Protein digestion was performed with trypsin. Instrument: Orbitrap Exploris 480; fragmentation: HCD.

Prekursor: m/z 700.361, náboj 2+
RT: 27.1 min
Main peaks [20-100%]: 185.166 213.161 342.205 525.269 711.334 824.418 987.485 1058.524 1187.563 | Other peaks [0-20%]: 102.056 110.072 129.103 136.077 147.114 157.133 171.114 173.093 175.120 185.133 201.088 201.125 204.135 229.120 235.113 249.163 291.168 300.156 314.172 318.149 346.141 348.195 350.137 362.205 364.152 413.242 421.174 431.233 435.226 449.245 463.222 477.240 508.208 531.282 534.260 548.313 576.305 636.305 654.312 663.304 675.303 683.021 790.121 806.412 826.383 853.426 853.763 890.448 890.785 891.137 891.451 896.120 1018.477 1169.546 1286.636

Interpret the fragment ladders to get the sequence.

The precursor at m/z 700.361 with charge 2+ has a neutral mass of 1398.707 Da.

y ions read from the C-terminal end; the starting point is water plus a proton (19.018):
y1 147.114: +128.096 = K
y2 204.135: +57.021 = G
y3 291.168: +87.033 = S
y4 362.205: +71.037 = A
y5 525.269: +163.064 = Y
y6 654.312: +129.043 = E
y7 711.334: +57.022 = G
y8 824.418: +113.084 = L/I
y9 987.485: +163.067 = Y
y10 1058.524: +71.039 = A
y11 1187.563: +129.039 = E
y12 1286.636: +99.073 = V
Step from the final y ion to the whole peptide (MH+): 113.08 = L/I

From the N-terminus, the b series, with one proton (1.007) as its origin:
b2 213.161: +212.154 = possibly L/I + V
b3 342.205: +129.044 = E
b4 413.242: +71.037 = A
b5 576.305: +163.063 = Y

The spectrum matches IVEAYIGEYASGK, whose calculated mass is 1398.703 Da. These steps cannot tell L from I.

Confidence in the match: near certain
Ion assignments:
| m/z | ion |
|---|---|
| 102.056 | immonium E |
| 129.103 | y1-18 |
| 136.077 | immonium Y |
| 147.114 | y1 |
| 171.114 | int IG |
| 173.093 | int EA-28 |
| 185.166 | a2 |
| 201.088 | int EA |
| 201.125 | int VE-28 |
| 204.135 | y2 |
| 213.161 | b2 |
| 229.120 | int VE |
| 291.168 | y3 |
| 300.156 | int VEA |
| 342.205 | b3 |
| 346.141 | int EAY-18 |
| 348.195 | int AYI |
| 350.137 | int GEY |
| 362.205 | y4 |
| 364.152 | int EAY |
| 413.242 | b4 |
| 421.174 | int GEYA |
| 463.222 | int VEAY |
| 477.240 | int EAYI |
| 525.269 | y5 |
| 548.313 | a5 |
| 576.305 | b5 |
| 636.305 | y6-18 |
| 654.312 | y6 |
| 711.334 | y7 |
| 806.412 | y8-18 |
| 824.418 | y8 |
| 987.485 | y9 |
| 1058.524 | y10 |
| 1169.546 | y11-18 |
| 1187.563 | y11 |
| 1286.636 | y12 |